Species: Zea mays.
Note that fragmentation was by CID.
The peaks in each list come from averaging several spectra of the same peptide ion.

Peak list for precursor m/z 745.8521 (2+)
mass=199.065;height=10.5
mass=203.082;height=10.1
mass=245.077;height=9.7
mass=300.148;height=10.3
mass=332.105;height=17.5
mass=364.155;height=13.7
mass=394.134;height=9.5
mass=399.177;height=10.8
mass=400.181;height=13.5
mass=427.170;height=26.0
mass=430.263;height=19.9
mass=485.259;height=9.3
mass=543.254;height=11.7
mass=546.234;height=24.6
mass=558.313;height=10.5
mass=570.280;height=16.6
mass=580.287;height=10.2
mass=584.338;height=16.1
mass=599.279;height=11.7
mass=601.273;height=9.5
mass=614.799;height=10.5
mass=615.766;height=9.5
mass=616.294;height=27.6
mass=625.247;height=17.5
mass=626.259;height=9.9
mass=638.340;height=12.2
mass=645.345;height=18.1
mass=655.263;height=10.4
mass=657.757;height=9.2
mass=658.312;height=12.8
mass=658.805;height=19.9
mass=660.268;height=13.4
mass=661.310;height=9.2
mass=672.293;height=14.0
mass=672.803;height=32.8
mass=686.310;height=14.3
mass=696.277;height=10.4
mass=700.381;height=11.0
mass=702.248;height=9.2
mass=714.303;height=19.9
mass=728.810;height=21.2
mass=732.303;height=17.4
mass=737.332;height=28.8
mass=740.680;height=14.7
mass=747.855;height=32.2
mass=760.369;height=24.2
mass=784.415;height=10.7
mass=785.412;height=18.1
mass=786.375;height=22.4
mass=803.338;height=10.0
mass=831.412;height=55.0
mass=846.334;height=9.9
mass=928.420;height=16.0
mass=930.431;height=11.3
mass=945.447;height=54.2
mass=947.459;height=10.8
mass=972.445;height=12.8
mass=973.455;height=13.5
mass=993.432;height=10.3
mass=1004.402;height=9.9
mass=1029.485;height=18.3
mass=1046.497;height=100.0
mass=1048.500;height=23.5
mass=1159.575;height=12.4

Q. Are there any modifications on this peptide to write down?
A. No modifications to list.

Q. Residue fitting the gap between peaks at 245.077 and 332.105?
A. The step is 87.028; serine (S) has residue mass 87.032 and matches it.

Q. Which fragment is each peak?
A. 430.26 y4, 558.31 y6 +AG, 645.35 y7 +S, 760.37 y8 +D, 831.41 y9 +A, 945.45 y10 +N, 1046.50 y11 +T, 1159.58 y12 +I, 580.29 y12^2, 245.08 b2 +DE, 332.11 b3 +S, 546.23 b5 +IT, 660.27 b6 +N, 846.33 b8 +AD, 1004.40 b10 +SA, 928.42 y10-NH3, 1029.49 y11-NH3, 614.80 y13-H2O^2, 427.17 b4-H2O, 737.33 prec-NH3^2

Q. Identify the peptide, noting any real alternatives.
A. DESITNADSAGPSVK
P(correct): 0.99

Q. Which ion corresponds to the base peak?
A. The signal at m/z 1046.497 corresponds to y11, namely the last 11 residues (TNADSAGPSVK), charge 1+.

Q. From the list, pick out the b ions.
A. b2, b3, b5, b6, b8 and b10.